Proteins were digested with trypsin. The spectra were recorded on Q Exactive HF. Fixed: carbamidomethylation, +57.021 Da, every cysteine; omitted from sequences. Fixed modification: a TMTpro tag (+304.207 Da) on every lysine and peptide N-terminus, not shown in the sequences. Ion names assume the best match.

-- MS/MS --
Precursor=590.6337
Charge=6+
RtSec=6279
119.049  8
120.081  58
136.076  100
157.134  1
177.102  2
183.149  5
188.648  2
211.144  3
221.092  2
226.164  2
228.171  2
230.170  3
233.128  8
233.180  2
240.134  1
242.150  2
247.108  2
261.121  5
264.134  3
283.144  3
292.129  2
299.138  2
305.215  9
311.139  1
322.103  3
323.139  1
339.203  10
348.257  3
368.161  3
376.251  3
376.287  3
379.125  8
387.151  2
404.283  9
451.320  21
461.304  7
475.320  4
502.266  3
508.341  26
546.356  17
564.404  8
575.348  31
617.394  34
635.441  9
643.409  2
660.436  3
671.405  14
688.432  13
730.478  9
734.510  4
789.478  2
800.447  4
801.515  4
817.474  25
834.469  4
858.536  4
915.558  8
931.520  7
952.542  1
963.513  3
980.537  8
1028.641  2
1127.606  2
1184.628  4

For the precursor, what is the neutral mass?
3537.759 Da, from (m/z − 1.00728) × 6.

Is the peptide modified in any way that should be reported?
No modification to report.

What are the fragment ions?
imm F at 120.081; imm Y at 136.076; internal-PL-CO at 183.149; internal-PL at 211.144; internal-YG at 221.092; y1 2+ at 226.164; internal-LQ at 242.150; internal-QY-CO at 264.134; internal-YF-CO at 283.144; internal-QY at 292.129; whole tag at 305.215; internal-YF at 311.139; internal-PLQ at 339.203; internal-YFG at 368.161; a1 at 376.287; b1 at 404.283; y1 at 451.320; b2 at 461.304; internal-PLQY at 502.266; y2 at 508.341; b3 at 575.348; a4 at 660.436; y3 at 671.405; b4 at 688.432; a5 at 789.478; b5-NH3 at 800.447; b5 at 817.474; y4 at 834.469; y5 at 931.520; a6 at 952.542; b6-NH3 at 963.513; b6 at 980.537; b7 at 1127.606; b8 at 1184.628

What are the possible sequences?
VGNIEYFGMGGFYGFPLQYYPYYGK, 0.99

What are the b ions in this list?
b1, b2, b3, b4, b5, b6, b7 and b8.

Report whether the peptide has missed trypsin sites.
The peptide contains none.